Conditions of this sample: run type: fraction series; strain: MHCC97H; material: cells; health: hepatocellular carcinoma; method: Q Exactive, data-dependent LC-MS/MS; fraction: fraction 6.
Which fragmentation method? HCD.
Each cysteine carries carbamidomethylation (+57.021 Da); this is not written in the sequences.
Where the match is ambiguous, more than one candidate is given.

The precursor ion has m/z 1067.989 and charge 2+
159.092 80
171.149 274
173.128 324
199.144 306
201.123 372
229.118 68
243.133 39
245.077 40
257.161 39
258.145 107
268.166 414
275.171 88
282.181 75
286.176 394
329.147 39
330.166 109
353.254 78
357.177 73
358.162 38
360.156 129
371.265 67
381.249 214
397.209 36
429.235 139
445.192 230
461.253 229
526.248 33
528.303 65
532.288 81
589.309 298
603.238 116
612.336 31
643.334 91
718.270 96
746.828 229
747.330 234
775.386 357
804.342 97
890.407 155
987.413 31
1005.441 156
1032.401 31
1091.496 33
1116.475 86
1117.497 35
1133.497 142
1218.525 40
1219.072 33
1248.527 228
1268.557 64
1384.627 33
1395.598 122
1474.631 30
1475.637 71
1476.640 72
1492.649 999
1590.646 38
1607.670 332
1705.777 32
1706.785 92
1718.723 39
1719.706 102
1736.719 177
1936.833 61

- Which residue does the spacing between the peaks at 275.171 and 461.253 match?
  The difference is 186.082, which corresponds to tryptophan (W), residue mass 186.079.

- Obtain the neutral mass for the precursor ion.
  2133.963 Da = 2 × (m/z − 1.00728).

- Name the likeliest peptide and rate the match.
  VVSIEDPFDQDDWGAWQK [0.99]

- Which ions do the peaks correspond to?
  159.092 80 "W immonium"
171.149 274 "a2"
173.128 324 "internal SI-CO"
199.144 306 "b2"
201.123 372 "internal SI"
229.118 68 "unknown"
243.133 39 "internal IE"
245.077 40 "internal ED"
257.161 39 "y2-H2O"
258.145 107 "y2-NH3"
268.166 414 "b3-H2O"
275.171 88 "y2"
282.181 75 "unknown"
286.176 394 "b3"
329.147 39 "unknown"
330.166 109 "internal SIE"
353.254 78 "unknown"
357.177 73 "unknown"
358.162 38 "internal IED"
360.156 129 "internal DPF"
371.265 67 "unknown"
381.249 214 "b4-H2O"
397.209 36 "unknown"
429.235 139 "internal VSIE"
445.192 230 "internal SIED"
461.253 229 "y3"
526.248 33 "unknown"
528.303 65 "b5"
532.288 81 "y4"
589.309 298 "y5"
603.238 116 "internal PFDQD"
612.336 31 "unknown"
643.334 91 "b6"
718.270 96 "internal PFDQDD"
746.828 229 "y12^2"
747.330 234 "y12^2 M+1"
775.386 357 "y6"
804.342 97 "y13^2"
890.407 155 "y7"
987.413 31 "unknown"
1005.441 156 "y8"
1032.401 31 "unknown"
1091.496 33 "unknown"
1116.475 86 "y9-NH3"
1117.497 35 "unknown"
1133.497 142 "y9"
1218.525 40 "unknown"
1219.072 33 "unknown"
1248.527 228 "y10"
1268.557 64 "unknown"
1384.627 33 "unknown"
1395.598 122 "y11"
1474.631 30 "y12-H2O"
1475.637 71 "unknown"
1476.640 72 "unknown"
1492.649 999 "y12"
1590.646 38 "y13-NH3"
1607.670 332 "y13"
1705.777 32 "unknown"
1706.785 92 "unknown"
1718.723 39 "unknown"
1719.706 102 "y14-NH3"
1736.719 177 "y14"
1936.833 61 "y16"

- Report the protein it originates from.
  Alpha-enolase (ENO1, P06733), residues 289 to 306.

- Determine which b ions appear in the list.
  b2, b3, b5 and b6.

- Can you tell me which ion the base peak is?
  Identity of m/z 1492.649: y12 - the last 12 residues (PFDQDDWGAWQK), charge 1+.

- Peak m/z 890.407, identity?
  Assignment for m/z 890.407: y7, i.e. the last 7 residues (DWGAWQK), charge 1+.